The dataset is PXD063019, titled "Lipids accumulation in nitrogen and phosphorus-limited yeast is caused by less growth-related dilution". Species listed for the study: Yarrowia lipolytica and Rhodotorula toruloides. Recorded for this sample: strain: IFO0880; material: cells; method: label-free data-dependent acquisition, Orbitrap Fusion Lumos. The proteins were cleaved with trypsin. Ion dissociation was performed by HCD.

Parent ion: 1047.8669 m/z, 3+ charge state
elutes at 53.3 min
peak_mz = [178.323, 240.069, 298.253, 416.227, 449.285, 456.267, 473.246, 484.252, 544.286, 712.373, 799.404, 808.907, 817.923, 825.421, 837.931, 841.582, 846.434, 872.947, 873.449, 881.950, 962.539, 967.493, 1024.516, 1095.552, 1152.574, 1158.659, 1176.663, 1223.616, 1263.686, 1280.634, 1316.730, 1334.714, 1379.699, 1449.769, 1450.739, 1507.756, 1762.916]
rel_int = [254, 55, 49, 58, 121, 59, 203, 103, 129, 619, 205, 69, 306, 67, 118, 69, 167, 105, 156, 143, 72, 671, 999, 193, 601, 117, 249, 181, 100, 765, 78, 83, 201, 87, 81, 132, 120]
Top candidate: IVVHPVSETTLSADNAGAVGAGAGPASPAAGPSGR
Certainty: 0.99
Modifications: none | Elemental formula: C133H217N41O47 | Monoisotopic mass: 3140.5851 Da | Mass error: -2.0 ppm | Explained intensity: 93% | Backbone bonds with an ion: 20 of 34 | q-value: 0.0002 | Observed mass: 3140.579 Da | Order not shown by the fragments: I1-H4, P5-T9, T10-L11, N15-A16, P25-A26, P28-A29, P32-R35
Fragment annotation: 416.227 is y4+, 449.285 is b4+, 473.246 is y5+, 484.252 is y11++, 544.286 is y6+, 712.373 is y8+, 799.404 is y9+, 808.907 is b16-H2O++, 817.923 is b16++, 837.931 is b17-NH3++, 846.434 is b17++, 872.947 is b18-H2O++, 873.449 is b18-NH3++, 881.950 is b18++, 962.539 is b9+, 967.493 is y11+, 1024.516 is y12+, 1095.552 is y13+, 1152.574 is y14+, 1158.659 is b11-H2O+, 1176.663 is b11+, 1223.616 is y15+, 1263.686 is b12+, 1280.634 is y16+, 1316.730 is b13-H2O+, 1334.714 is b13+, 1379.699 is y17+, 1449.769 is b14+, 1450.739 is y18+, 1507.756 is y19+, 1762.916 is b18+